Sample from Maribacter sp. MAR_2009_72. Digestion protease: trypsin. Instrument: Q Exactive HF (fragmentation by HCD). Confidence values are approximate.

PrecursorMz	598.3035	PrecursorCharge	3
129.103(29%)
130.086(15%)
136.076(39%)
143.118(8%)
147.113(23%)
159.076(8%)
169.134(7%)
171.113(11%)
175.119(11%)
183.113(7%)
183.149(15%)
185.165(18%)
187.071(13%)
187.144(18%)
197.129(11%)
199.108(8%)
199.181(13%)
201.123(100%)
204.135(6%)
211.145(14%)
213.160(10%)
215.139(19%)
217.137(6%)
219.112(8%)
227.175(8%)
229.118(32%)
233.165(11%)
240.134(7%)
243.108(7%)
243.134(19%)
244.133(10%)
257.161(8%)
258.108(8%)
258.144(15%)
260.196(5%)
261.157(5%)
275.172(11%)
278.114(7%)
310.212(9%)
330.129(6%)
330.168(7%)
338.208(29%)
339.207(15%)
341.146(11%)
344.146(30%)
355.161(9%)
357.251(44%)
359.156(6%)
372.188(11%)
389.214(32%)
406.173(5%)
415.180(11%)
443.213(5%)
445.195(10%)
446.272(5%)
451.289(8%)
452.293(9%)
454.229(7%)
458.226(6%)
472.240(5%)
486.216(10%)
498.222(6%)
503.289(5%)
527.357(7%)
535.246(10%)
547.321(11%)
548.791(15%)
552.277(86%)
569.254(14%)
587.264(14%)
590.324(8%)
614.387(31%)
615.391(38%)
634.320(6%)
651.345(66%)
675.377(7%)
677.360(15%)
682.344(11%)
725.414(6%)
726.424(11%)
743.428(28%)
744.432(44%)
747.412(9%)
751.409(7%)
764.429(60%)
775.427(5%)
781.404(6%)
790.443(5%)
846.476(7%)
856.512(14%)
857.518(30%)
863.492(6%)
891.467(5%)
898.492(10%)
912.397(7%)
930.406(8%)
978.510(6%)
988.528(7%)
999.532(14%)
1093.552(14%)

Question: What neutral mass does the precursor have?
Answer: Computed: 1791.889 Da. Method: (m/z − 1.00728) × 3.

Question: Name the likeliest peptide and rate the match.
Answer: DLDAATLDDVLVYNQK [99%]

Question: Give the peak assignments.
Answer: y1-H2O = 129.103, y1-NH3 = 130.086, immonium Y = 136.076, y1 = 147.113, int VL-CO = 185.165, int DA = 187.071, int TL-CO = 187.144, int TL-H2O = 197.129, a2 = 201.123, int VL = 213.160, int TL = 215.139, b2 = 229.118, int NQ = 243.108, y2-H2O = 257.161, int DAA = 258.108, y2-NH3 = 258.144, y2 = 275.172, int YN = 278.114, int DDV = 330.129, int TLD = 330.168, b3 = 344.146, int DAAT = 359.156, y3-NH3 = 372.188, y3 = 389.214, int YNQ = 406.173, b4 = 415.180, int LDDV = 443.213, int TLDD = 445.195, a5 = 458.226, b5 = 486.216, y4-NH3 = 535.246, y4 = 552.277, b6-H2O = 569.254, b6 = 587.264, y5-NH3 = 634.320, y5 = 651.345, b7-H2O = 682.344, y6-NH3 = 747.412, y6 = 764.429, y7-NH3 = 846.476, y7 = 863.492, b9-H2O = 912.397, b9 = 930.406, y9 = 1093.552
Probable co-eluting peptide: TGLSFTLSPTLSSSLGAR (3+), giving b2 = 159.076, y1 = 175.119, y5 = 503.289, y6 = 590.324, y7 = 677.360, y8 = 790.443